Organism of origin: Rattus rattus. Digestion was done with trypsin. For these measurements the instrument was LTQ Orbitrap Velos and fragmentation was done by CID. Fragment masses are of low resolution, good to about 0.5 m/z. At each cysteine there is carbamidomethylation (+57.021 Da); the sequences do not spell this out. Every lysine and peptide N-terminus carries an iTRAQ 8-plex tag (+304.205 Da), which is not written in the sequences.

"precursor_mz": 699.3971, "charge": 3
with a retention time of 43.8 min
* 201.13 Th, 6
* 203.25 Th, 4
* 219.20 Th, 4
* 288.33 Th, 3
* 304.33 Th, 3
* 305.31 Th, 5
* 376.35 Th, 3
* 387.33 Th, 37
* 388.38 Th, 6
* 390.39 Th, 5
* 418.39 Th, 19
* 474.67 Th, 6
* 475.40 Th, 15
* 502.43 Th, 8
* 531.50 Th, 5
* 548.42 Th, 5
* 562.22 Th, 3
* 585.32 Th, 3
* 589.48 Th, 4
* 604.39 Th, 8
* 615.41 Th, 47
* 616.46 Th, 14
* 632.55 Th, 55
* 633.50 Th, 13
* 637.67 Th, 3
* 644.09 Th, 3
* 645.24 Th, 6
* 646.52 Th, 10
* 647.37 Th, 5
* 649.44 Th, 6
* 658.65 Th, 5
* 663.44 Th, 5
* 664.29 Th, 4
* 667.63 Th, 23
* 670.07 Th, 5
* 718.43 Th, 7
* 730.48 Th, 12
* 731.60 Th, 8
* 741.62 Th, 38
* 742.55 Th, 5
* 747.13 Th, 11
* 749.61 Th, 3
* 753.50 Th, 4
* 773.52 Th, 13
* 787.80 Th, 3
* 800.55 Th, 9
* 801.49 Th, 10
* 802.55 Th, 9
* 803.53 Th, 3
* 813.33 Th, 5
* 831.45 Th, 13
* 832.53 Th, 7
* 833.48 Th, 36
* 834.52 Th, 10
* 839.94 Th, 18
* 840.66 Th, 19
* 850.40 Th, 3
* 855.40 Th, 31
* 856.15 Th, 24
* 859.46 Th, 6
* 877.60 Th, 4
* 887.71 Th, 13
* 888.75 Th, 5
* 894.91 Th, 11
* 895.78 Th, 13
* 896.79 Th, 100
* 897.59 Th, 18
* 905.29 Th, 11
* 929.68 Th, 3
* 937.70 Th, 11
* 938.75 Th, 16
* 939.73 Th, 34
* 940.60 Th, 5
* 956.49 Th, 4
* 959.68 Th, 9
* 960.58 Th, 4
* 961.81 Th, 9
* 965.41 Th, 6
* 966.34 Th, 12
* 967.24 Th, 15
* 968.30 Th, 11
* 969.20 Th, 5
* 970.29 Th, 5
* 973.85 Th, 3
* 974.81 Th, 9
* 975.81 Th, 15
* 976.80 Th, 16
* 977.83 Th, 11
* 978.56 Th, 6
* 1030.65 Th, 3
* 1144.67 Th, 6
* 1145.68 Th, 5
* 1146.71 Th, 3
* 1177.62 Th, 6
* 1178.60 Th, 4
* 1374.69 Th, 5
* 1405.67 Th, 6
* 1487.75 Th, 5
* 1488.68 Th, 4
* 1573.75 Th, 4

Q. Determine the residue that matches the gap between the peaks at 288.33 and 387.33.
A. Peak-to-peak difference 99.00; matches valine (V), residue mass 99.07.

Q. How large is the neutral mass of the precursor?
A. It is 2095.169 Da, since (m/z − 1.00728) × 3 gives that value.

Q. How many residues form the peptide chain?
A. 13 amino acid residues.

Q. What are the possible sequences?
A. LGENDKTDLDVIR [0.99]

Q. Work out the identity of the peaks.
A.
  288.33 y2
  387.33 y3
  502.43 y4
  615.41 y5
  730.48 y6
  831.45 y7
  632.55 y8++
  747.13 y10++
  839.94 y12++
  418.39 b1
  475.40 b2
  604.39 b3
  718.43 b4
  833.48 b5
  741.62 b8++
  855.40 b10++
  905.29 b11++
  961.81 b12++
  390.39 a1
  388.38 y3 iso1
  616.46 y5 iso1
  832.53 y7 iso1
  834.52 b5 iso1